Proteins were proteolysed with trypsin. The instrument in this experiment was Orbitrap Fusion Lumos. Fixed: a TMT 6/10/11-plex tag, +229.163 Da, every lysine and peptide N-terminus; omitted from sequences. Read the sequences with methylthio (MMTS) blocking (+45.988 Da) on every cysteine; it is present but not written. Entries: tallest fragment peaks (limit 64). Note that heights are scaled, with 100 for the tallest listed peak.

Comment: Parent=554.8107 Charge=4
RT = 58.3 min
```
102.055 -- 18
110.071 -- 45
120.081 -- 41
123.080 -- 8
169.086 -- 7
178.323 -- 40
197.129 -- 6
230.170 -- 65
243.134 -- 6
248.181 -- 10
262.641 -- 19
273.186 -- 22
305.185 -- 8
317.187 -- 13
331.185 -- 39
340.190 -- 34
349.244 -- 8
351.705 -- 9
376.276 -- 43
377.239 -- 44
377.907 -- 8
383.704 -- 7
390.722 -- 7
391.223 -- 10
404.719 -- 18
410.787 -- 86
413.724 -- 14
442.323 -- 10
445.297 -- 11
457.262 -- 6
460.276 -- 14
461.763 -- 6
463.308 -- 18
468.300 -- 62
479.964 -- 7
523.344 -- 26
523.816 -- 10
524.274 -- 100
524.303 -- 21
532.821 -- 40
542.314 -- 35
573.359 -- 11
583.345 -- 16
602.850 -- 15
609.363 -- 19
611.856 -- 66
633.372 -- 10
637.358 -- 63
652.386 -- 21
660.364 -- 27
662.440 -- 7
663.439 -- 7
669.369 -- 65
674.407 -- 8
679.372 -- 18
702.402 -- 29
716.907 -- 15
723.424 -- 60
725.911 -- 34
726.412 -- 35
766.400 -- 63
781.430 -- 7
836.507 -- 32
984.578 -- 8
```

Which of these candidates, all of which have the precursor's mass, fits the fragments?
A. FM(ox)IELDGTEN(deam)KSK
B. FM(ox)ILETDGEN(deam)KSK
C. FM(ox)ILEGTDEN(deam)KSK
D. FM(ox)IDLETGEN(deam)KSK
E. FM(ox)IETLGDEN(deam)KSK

A = FM(ox)IELDGTEN(deam)KSK. The b and y ion matches total 13 for A, 9 for B, 9 for C, 9 for D and 10 for E.

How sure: firm
Peak labels: y(1) (376.276); y(2) (463.308); y(3)(2+) (410.787); y(4)(2+) (468.300); y(5)(2+) (532.821); y(6)(2+) (583.345); y(7)(2+) (611.856); y(8)(2+) (669.369); y(9)(2+) (725.911); b(1) (377.239); b(2) (524.274); b(3) (637.358); b(4) (766.400); y(2)-18 (445.297); y(5)-18(2+) (523.816); y(5)-17(2+) (524.303); y(7)-18(2+) (602.850); y(8)-18(2+) (660.364); y(9)-18(2+) (716.907); y(10)-18(2+) (781.430); b(2)-64 (460.276); b(3)-64 (573.359); b(4)-64 (702.402); a(1) (349.244); a(3) (609.363); int IE (243.134); imm. E (102.055); imm. F (120.081); whole tag (230.170); y(9)(2+) M+1 (726.412)